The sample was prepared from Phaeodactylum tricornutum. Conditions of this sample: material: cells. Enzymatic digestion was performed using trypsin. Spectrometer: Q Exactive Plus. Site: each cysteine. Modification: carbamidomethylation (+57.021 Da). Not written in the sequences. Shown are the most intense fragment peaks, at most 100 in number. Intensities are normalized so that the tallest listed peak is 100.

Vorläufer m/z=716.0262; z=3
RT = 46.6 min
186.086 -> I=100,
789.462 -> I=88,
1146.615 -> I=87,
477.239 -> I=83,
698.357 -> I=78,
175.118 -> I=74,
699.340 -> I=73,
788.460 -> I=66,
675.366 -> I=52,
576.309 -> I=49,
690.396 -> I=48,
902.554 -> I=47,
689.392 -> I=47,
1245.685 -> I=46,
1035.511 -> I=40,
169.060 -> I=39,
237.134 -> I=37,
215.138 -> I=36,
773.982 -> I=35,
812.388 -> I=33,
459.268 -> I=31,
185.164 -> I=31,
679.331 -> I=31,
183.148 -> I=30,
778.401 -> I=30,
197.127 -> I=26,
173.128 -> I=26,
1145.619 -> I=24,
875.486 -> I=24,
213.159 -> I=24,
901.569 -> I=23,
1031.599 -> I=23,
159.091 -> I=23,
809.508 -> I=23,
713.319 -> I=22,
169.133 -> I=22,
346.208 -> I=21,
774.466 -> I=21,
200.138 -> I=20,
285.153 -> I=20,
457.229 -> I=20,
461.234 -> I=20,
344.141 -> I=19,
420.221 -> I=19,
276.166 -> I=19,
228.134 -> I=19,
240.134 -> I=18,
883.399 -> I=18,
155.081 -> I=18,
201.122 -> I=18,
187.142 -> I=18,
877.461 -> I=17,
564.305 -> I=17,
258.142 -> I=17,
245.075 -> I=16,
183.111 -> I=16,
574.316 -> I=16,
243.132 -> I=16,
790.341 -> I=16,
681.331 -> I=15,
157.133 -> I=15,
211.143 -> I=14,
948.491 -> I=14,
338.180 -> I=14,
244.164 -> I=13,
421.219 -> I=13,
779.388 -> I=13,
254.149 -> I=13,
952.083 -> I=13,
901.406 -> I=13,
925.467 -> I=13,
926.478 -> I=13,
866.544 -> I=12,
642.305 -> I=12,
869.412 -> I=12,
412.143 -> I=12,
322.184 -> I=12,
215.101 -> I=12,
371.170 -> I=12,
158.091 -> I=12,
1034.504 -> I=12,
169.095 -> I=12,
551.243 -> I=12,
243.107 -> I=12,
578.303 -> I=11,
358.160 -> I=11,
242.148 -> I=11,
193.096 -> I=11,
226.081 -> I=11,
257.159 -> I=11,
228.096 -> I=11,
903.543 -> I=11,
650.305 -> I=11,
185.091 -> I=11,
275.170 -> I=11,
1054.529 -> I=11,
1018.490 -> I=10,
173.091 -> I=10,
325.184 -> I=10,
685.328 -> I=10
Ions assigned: 675.366 (y(6)), 1035.511 (y(9)), 185.164 (a(2)), 875.486 (y(8)), 213.159 (b(2)), 346.208 (y(3)), 461.234 (y(4)), 883.399 (b(8)-H2O), 258.142 (y(2)-NH3), 574.316 (y(5)), 901.406 (b(8)), 257.159 (y(2)-H2O), 275.170 (y(2)), 1018.490 (y(9)-NH3)
Proposed peptides:
- VLQNQGCTPLCTVTLDAQK	0.90
Modifications: only the fixed ones
Calculated monoisotopic mass: 2145.0558 Da
Explained intensity: 12%
Cleavages seen: 9 of 18
Organism: Phaeodactylum tricornutum
Order not shown by the fragments: V1-L2, Q3-T8, P9-L10, T12-V13, Q18-K19
Probably mixed in: GQVDEIVLVGGSTR (2+, m/z 715.39): 175.118 (y(1)), 186.086 (b(2)), 276.166 (y(2)), 285.153 (b(3)), 420.221 (y(4)), 477.239 (y(5)), 576.309 (y(6)), 642.305 (b(6)), 689.392 (y(7)), 788.460 (y(8)), 1145.619 (y(11))